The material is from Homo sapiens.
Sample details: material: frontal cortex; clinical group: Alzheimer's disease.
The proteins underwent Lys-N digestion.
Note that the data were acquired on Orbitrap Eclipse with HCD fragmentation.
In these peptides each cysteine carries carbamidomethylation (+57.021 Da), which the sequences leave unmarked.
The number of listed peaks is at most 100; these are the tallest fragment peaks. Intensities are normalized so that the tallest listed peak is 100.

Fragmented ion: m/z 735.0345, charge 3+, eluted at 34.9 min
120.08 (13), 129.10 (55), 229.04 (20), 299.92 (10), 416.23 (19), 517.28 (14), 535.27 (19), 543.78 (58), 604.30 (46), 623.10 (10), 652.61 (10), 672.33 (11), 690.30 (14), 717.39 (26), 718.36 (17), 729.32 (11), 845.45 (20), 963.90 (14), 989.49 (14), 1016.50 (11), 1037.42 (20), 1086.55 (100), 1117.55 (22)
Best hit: KSPASTSSVNGTPGSQLSTPRSG
How sure: fairly confident, 90%
Competing matches: none close
Chemical formula: C89H151N29O36
Theoretical neutral mass: 2202.0877 Da
Mass error: -2.7 ppm
Bonds covered: 8 of 22
Organism: Homo sapiens
Annotated peaks:
mz,ion
1086.55,y11
543.78,y11 2+
604.30,y6
717.39,y7
1117.55,b12
845.45,b9
416.23,y4
535.27,y11-NH3 2+
517.28,y5
989.49,y10
1016.50,b11